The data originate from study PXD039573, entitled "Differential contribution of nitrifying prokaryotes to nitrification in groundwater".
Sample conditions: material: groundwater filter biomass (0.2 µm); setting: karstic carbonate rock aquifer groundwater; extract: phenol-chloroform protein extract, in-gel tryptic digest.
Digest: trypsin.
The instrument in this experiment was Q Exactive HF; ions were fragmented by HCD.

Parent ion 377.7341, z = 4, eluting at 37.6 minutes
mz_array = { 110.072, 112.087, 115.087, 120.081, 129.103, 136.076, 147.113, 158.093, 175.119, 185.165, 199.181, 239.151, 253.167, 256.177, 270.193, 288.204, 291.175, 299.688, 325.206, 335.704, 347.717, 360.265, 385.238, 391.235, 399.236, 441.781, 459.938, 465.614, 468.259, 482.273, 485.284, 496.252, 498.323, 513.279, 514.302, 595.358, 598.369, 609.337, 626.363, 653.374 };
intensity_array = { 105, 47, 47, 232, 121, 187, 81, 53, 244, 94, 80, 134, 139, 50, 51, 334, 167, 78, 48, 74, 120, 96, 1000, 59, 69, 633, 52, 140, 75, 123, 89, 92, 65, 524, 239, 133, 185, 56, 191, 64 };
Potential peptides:
1) IRENLLVRPEIR (99%)
Monoisotopic mass: 1506.8994 Da | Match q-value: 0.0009
Assigned peaks: y1 175.12, y2 288.20, y4 514.30, y5²⁺ 335.70, y6²⁺ 385.24, y7²⁺ 441.78, y8²⁺ 498.32, y11³⁺ 465.61, b2 270.19, b3 399.24, b4 513.28, b5 626.36, y1-NH3 158.09, y5-NH3 653.37, b2-NH3 253.17, b4-NH3 496.25, b5-NH3 609.34, a4 485.28, a5 598.37, int VR 256.18, int VRPE 482.27, imm R-NH3 112.09